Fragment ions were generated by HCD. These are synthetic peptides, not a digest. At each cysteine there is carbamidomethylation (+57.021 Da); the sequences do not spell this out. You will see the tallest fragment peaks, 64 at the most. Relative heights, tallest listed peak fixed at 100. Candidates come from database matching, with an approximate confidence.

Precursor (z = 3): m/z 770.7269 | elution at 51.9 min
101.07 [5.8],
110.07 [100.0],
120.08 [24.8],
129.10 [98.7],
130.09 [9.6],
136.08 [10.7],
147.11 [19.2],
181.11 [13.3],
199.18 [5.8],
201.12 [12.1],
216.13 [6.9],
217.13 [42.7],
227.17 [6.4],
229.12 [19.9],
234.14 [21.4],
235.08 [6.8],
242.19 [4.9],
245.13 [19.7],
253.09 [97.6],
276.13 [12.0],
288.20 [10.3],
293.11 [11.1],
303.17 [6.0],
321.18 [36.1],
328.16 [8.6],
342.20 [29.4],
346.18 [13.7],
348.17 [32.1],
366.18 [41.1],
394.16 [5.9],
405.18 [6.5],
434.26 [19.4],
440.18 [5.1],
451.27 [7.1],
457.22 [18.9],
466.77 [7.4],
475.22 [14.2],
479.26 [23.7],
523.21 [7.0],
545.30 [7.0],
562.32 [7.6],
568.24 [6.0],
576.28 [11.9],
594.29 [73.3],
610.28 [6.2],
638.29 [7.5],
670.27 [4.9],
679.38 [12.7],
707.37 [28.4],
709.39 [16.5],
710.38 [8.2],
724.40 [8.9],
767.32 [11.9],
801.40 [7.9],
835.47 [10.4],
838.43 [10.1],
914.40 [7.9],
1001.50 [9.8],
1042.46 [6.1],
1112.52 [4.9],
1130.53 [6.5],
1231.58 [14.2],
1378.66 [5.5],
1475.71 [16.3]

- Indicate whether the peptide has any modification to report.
  None.

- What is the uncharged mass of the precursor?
  That works out to 2309.159 Da: (m/z − 1.00728) × 3.

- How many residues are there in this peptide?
  A total of 19 residues.

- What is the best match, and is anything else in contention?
  - HDLLDLKPFTEYEFQISSK (0.99)

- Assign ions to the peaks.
  147.11 y1+, 234.14 y2+, 321.18 y3+, 434.26 y4+, 562.32 y5+, 709.39 y6+, 838.43 y7+, 1001.50 y8+, 1130.53 y9+, 1231.58 y10+, 1378.66 y11+, 1475.71 y12+, 253.09 b2+, 366.18 b3+, 479.26 b4+, 594.29 b5+, 707.37 b6+, 835.47 b7+, 466.77 b8++, 801.40 b13++, 129.10 y1-H2O+, 130.09 y1-NH3+, 216.13 y2-H2O+, 303.17 y3-H2O+, 545.30 y5-NH3+, 1112.52 y9-H2O+, 235.08 b2-H2O+, 348.17 b3-H2O+, 576.28 b5-H2O+, 451.27 a4+, 679.38 a6+, 199.18 LL-CO internal, 201.12 IS internal, 217.13 PF-CO internal, 227.17 LL internal, 229.12 DL internal, 242.19 LK internal, 245.13 PF internal, 276.13 FQ internal, 293.11 EY internal, 328.16 PFT-H2O internal, 342.20 DLL internal, 346.18 PFT internal, 394.16 TEY internal, 405.18 EFQ internal, 440.18 YEF internal, 475.22 PFTE internal, 523.21 TEYE internal, 568.24 YEFQ internal, 638.29 PFTEY internal, 767.32 PFTEYE internal, 101.07 imm. Q, 110.07 imm. H, 120.08 imm. F, 136.08 imm. Y

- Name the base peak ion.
  Ion imm. H is the peak at m/z 110.07: the immonium ion of histidine.

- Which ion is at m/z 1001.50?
  The ion observed at m/z 1001.50 is y8+. It represents the last 8 residues (YEFQISSK), charge 1+.

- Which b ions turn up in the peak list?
  b2, b3, b4, b5, b6, b7, b8 and b13.